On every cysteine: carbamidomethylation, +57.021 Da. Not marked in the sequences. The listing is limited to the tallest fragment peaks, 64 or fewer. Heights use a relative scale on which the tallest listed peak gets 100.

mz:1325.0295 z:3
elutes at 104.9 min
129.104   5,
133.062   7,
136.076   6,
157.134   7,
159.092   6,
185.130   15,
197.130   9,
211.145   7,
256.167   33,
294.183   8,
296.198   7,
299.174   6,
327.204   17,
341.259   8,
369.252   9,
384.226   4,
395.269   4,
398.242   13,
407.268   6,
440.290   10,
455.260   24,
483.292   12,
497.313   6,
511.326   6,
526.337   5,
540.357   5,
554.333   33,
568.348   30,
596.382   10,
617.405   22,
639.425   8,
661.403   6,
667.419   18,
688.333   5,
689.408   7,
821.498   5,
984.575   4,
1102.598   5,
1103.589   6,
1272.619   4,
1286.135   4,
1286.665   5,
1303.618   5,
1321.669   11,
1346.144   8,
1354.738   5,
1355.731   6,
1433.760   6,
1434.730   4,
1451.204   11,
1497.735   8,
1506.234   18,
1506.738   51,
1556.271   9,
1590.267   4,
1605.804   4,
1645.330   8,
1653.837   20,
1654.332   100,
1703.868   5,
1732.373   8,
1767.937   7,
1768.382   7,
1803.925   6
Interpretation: AIAIAAGVPVVPGTDAPITSLHEAHEFSNTYGFPIIFK with a sodium ion in place of a proton (+21.982 Da); the site is not settled
Assignment confidence: 40%
Alternative assignments: none of these (60%)
Peak labels: y_1-H2O+ (129.104) | Y immonium (136.076) | a_2+ (157.134) | b_2+ (185.130) | b_3+ (256.167) | y_2+ (294.183) | int. VPV (296.198) | int. AAGV (299.174) | int. AIAA (327.204) | a_4+ (341.259) | b_4+ (369.252) | int. VPVV (395.269) | y_3+ (407.268) | b_5+ (440.290) | b_6+ (511.326) | a_7+ (540.357) | b_7+ (568.348) | y_5+ (617.405) | a_8+ (639.425) | b_8+ (667.419) | y_7+ (821.498) | y_12+ (1433.760) | y_27-NH3++ (1497.735) | y_27++ (1506.234) | y_27++ isotope (1506.738) | y_30-NH3++ (1645.330) | y_30++ (1653.837)

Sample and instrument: Species sampled: Homo sapiens. Recorded for this sample: material: RNA pull-down eluate; treatment: bait: biotinylated antisense HILPS RNA (control). Cleaved with trypsin. Mass spectrometer: Q Exactive. Fragmentation method: HCD.